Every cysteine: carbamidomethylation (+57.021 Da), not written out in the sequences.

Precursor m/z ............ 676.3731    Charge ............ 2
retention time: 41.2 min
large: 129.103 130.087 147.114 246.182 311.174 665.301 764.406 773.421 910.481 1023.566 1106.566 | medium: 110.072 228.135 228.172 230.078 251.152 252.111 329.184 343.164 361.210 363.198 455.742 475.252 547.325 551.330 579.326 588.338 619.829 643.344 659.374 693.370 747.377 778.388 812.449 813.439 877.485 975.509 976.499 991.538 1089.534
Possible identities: {"LSQLHNALNDVK": "very strong, 99%"}
Formula: C58H98N18O19 | Theoretical neutral mass: 1350.7256 Da | Precursor error: +4.5 ppm | Intensity explained: 85% | From protein: Exocyst complex component 3 (EXOC3, O60645) | Location: 62-73 | Organism: Homo sapiens | Neutral mass: 1350.732 Da | Order not shown by the fragments: S2-Q3
Peaks accounted for:
110.072 imm. H
129.103 y1-H2O+
130.087 y1-NH3+
147.114 y1+
228.135 LN internal
228.172 y2-H2O+
230.078 ND internal
246.182 y2+
251.152 LH internal
252.111 HN internal
311.174 b3-H2O+
329.184 b3+
343.164 LND internal
361.210 y3+
455.742 y8++
475.252 y4+
551.330 a5+
579.326 b5+
588.338 y5+
619.829 y11++
659.374 y6+
693.370 b6+
747.377 b7-NH3+
764.406 b7+
773.421 y7+
877.485 b8+
910.481 y8+
991.538 b9+
1023.566 y9+
1089.534 b10-NH3+
1106.566 b10+

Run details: The material is from Homo sapiens. Fragmentation used: HCD.